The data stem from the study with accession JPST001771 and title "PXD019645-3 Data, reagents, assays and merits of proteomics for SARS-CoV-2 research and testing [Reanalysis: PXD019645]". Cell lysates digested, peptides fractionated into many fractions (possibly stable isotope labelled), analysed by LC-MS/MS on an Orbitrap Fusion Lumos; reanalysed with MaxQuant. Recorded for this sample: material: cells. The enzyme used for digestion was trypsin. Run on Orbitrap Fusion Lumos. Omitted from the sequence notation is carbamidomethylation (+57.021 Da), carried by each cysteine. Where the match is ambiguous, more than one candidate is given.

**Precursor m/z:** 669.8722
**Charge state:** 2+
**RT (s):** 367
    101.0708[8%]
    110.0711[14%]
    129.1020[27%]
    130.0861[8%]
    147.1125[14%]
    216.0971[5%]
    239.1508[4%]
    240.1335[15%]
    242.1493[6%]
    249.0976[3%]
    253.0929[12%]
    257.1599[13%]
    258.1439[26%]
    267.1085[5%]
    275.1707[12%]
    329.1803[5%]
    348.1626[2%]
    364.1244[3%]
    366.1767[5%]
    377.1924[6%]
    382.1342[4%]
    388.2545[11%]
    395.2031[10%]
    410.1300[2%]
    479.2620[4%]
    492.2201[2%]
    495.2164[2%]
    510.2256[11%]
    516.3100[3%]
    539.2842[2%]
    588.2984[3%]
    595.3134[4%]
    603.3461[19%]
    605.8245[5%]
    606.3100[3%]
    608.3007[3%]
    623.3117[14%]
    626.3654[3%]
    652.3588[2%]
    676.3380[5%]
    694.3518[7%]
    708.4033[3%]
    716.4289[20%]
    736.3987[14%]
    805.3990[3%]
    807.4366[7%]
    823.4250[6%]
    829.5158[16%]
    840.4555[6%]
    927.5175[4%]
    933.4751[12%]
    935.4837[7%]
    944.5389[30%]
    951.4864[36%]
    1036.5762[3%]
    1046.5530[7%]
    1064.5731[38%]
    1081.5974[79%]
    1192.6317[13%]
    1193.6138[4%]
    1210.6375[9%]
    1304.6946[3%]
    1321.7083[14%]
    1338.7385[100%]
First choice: KEHDILSQLQK
How sure: very strong
Modifications: none
Precursor mass error: -0.3 ppm
Intensity explained: 90%
Bonds covered: 10 of 10
Observed mass: 1337.730 Da
Peak identities:
| m/z | ion |
|---|---|
| 1338.7385 | p |
| 1081.5974 | y9 |
| 1064.5731 | b9 |
| 951.4864 | b8 |
| 944.5389 | y8 |
| 129.1020 | y1-H2O |
| 258.1439 | b2 |
| 716.4289 | y6 |
| 603.3461 | y5 |
| 829.5158 | y7 |
| 240.1335 | b2-H2O |
| 147.1125 | y1 |
| 623.3117 | b5 |
| 736.3987 | b6 |
| 110.0711 | imm(H) |
| 1192.6317 | b10 |
| 257.1599 | y2-H2O |
| 275.1707 | y2 |
| 933.4751 | b8-H2O |
| 253.0929 | internal HD |
| 510.2256 | b4 |
| 388.2545 | y3 |
| 395.2031 | b3 |
| 1210.6375 | y10 |
| 101.0708 | imm(Q) |
| 130.0861 | y1-NH3 |
| 1046.5530 | b9-H2O |
| 823.4250 | b7 |
| 377.1924 | b3-H2O |
| 242.1493 | internal QL |
| 216.0971 | internal SQ |
| 267.1085 | internal EH |
| 366.1767 | internal HDI |
| 329.1803 | internal LSQ |
| 605.8245 | y10^2 |
| 1193.6138 | y10-NH3 |
| 927.5175 | y8-NH3 |
| 382.1342 | internal EHD |
| 479.2620 | internal HDIL |
| 516.3100 | y4 |
| 1036.5762 | a9 |
| 249.0976 | internal EH-H2O |
| 588.2984 | b10-NH3^2 |
| 364.1244 | internal EHD-H2O |
| 708.4033 | a6 |
| 495.2164 | internal EHDI |
| 492.2201 | b4-H2O |